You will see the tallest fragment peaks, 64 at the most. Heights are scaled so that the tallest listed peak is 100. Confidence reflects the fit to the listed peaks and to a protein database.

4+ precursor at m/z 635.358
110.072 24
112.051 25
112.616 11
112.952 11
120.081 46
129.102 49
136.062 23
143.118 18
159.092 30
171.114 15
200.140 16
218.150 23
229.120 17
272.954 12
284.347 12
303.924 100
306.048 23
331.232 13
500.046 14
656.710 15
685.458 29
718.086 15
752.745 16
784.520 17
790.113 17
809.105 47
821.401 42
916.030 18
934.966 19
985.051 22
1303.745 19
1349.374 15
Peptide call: LGDTALHAAAWKGYADIVQLLLAK
Estimated confidence: good, 90%
Close rivals: none found
Chemical formula: C118H188N30O32; Explained intensity: 55%; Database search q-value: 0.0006; Protein: Osteoclast-stimulating factor 1 (Ostf1, Q62422); Taxon: Mus musculus; Stretches of unproven order: D3-T4, A5-L6, A8-K12, G13-D16, Q19-L21, A23-K24
Identified fragments:
  129.102 y_1-H2O
  809.105 y_23(3+)
  821.401 b_16(2+)
  159.092 W immonium
  685.458 y_6
  110.072 H immonium
  218.150 y_2
  1303.745 y_12
  143.118 a_2
  916.030 y_17(2+)
  790.113 y_22(3+)
  229.120 internal-DI
  784.520 y_7
  200.140 y_2-H2O
  656.710 y_18(3+)
  171.114 b_2
  718.086 y_20(3+)
  331.232 y_3

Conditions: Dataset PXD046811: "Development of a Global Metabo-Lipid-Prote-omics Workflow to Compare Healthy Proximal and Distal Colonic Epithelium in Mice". The analysed material came from Mus musculus. The sample: genotype: wild type; health: healthy. Proteolysis: trypsin. Instrument used: Q Exactive HF-X. Fragmentation used: HCD.